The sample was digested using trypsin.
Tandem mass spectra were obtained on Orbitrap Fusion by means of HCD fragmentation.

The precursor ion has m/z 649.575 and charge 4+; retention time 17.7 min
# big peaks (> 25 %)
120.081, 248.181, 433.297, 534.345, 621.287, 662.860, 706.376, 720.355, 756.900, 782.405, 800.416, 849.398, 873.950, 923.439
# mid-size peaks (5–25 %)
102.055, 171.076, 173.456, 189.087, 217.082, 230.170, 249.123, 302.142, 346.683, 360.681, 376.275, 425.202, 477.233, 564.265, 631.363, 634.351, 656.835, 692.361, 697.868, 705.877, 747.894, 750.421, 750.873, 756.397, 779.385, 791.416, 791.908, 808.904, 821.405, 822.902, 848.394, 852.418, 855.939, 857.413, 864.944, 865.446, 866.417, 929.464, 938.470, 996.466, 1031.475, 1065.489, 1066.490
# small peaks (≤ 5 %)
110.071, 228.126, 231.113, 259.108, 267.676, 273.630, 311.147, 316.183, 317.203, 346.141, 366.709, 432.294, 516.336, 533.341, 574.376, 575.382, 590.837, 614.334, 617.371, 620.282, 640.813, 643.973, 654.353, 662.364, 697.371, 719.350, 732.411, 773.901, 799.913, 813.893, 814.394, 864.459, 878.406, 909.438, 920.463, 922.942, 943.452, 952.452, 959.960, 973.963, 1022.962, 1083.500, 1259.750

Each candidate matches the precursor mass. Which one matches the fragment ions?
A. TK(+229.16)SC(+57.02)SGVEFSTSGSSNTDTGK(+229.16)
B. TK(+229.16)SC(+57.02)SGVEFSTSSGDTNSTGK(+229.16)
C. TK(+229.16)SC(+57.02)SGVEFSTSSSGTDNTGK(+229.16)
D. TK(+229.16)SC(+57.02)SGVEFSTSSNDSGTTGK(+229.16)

The answer is A.

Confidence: very likely
Peak assignments: 433.297 [y2]; 534.345 [y3]; 706.376 [b4]; 120.081 [imm(F)]; 923.439 [b16^2+]; 866.417 [b15^2+]; 376.275 [y1]; 822.902 [b14^2+]; 230.170 [tag ion]; 102.055 [imm(E)]; 1031.475 [b18^2+]; 857.413 [b15-H2O^2+]; 779.385 [b13^2+]; 631.363 [y4-H2O]; 750.421 [y5]; 750.873 [b12^2+]; 656.835 [b10^2+]; 973.963 [b17^2+]; 267.676 [y3^2+]; 316.183 [y4-H2O^2+]; 814.394 [b14-NH3^2+]; 1022.962 [b18-NH3^2+]; 366.709 [y5-H2O^2+]; 813.893 [b14-H2O^2+]; 732.411 [y5-H2O]; 864.459 [y6]; 346.141 [int(GSSN)]; 516.336 [y3-H2O]